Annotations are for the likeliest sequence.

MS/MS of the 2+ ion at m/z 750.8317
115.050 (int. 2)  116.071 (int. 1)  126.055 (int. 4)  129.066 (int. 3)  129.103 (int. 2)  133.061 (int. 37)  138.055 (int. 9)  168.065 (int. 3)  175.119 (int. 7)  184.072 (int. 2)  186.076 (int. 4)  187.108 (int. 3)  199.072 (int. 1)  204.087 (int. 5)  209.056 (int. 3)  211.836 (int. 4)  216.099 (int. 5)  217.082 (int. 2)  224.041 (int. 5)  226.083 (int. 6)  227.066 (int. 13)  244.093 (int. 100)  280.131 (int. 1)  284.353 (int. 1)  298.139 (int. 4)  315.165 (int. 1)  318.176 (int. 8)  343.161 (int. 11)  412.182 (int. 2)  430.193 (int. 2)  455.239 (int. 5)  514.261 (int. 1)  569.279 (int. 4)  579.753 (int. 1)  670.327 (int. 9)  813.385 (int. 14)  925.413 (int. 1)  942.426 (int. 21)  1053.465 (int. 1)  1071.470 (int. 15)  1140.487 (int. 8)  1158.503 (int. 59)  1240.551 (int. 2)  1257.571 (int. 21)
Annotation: 175.119 y1 +R, 318.176 y2 +E(me), 455.239 y3 +H, 569.279 y4 +N, 670.327 y5 +T, 813.385 y6 +E(me), 942.426 y7 +E, 1071.470 y8 +E, 1158.503 y9 +S, 579.753 y9 2+, 1257.571 y10 +V, 244.093 b2 +DQ, 343.161 b3 +V, 430.193 b4 +S, 1053.465 y8-H2O, 1140.487 y9-H2O, 1240.551 y10-NH3, 226.083 b2-H2O, 227.066 b2-NH3, 412.182 b4-H2O, 216.099 a2, 315.165 a3, 187.108 internal VS, 199.072 internal SE-H2O, 217.082 internal SE
Hits: {"DQVSEEE(me)TNHE(me)R": 0.90}
Mods: methylation on E7 and methylation on E11 | Calculated monoisotopic mass: 1499.6488 Da | Error: +0.0 ppm | Protein's organism: Bacillus subtilis | Neutral mass: 1499.649 Da | Residues the ladder does not order: D1-Q2

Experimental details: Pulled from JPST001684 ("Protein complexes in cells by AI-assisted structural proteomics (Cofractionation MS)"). Organism(s): Bacillus subtilis subsp. subtilis str. 168. Experimental condition: strain: 168. Protease for the digest: trypsin. Instrument used: Q Exactive.